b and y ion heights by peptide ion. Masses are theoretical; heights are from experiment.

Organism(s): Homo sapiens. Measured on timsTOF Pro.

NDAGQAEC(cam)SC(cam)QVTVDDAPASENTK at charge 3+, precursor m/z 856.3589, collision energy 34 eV
[373.688 456] [y7++]
[486.194 276] [b5]
[557.231 478] [b6]
[649.315 417] [y6]
[686.274 408] [b7]
[746.368 346] [y7]
[817.405 338] [y8]
[846.305 1000] [b8]
[932.432 333] [y9]
[933.337 197] [b9]
[941.401 531] [y17++]
[1047.459 430] [y10]
[1093.367 346] [b10]
[1133.981 324] [y21++]
[1146.527 246] [y11]
[1169.500 193] [y22++]
[1247.575 215] [y12]
[1320.494 246] [b12]

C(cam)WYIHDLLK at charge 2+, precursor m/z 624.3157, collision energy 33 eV
[347.117 446] [b2]
[373.281 372] [y3]
[488.308 385] [y4]
[510.181 416] [b3]
[623.265 212] [b4]
[625.367 1000] [y5]
[738.451 403] [y6]
[760.324 229] [b5]
[875.350 385] [b6]
[901.514 511] [y7]
[988.435 247] [b7]

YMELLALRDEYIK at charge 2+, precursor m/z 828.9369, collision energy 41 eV
[424.154 758] [b3]
[552.303 1000] [y4]
[650.322 604] [b5]
[667.330 703] [y5]
[823.431 517] [y6]
[834.443 780] [b7]
[936.515 692] [y7]
[1007.552 450] [y8]
[1105.571 956] [b9]
[1120.636 626] [y9]
[1233.720 857] [y10]
[1234.614 242] [b10]
[1362.763 769] [y11]
[1397.677 417] [b11]

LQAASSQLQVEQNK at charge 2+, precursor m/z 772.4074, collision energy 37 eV
[242.150 881] [b2]
[313.187 763] [b3]
[384.224 1000] [b4]
[389.214 941] [y3]
[471.256 678] [b5]
[518.257 805] [y4]
[617.325 593] [y5]
[686.347 822] [b7]
[745.384 534] [y6]
[799.431 610] [b8]
[858.468 746] [y7]
[927.489 704] [b9]
[986.527 365] [y8]
[1073.559 449] [y9]
[1160.591 517] [y10]
[1231.628 288] [y11]
[1302.665 356] [y12]

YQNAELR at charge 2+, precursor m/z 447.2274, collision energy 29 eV
[288.203 474] [y2]
[292.129 763] [b2]
[488.283 956] [y4]
[602.326 1000] [y5]
[730.384 489] [y6]

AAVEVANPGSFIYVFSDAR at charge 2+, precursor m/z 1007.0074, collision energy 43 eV
[371.193 249] [b4]
[470.261 1000] [b5]
[541.298 160] [b6]
[595.283 329] [y5]
[694.352 282] [y6]
[857.415 141] [y7]
[970.499 268] [y8]
[1043.516 239] [b11]
[1117.568 235] [y9]
[1358.674 390] [y12]

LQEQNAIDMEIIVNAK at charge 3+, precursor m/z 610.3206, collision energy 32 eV
[332.193 535] [y3]
[499.251 1000] [b4]
[544.345 500] [y5]
[613.294 494] [b5]
[657.429 345] [y6]
[684.331 190] [b6]
[786.472 581] [y7]
[797.415 811] [b7]
[1032.539 316] [y9]
[1145.623 287] [y10]

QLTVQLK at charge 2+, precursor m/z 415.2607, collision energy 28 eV
[260.197 619] [y2]
[388.255 1000] [y3]
[487.324 131] [y4]
[588.372 597] [y5]
[701.456 284] [y6]

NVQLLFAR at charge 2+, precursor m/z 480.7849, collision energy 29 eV
[342.177 948] [b3]
[393.224 209] [y3]
[506.309 828] [y4]
[619.393 1000] [y5]
[747.451 604] [y6]

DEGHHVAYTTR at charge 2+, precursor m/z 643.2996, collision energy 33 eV
[439.157 315] [b4]
[540.278 230] [y4]
[576.216 344] [b5]
[611.315 244] [y5]
[675.284 481] [b6]
[710.383 1000] [y6]
[746.322 292] [b7]
[847.442 289] [y7]
[984.501 281] [y8]

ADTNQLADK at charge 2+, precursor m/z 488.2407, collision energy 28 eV
[262.140 475] [y2]
[288.119 479] [b3]
[333.177 336] [y3]
[402.162 344] [b4]
[446.261 610] [y4]
[530.221 351] [b5]
[574.320 521] [y5]
[643.305 409] [b6]
[688.362 1000] [y6]
[714.342 266] [b7]
[789.410 830] [y7]
[904.437 305] [y8]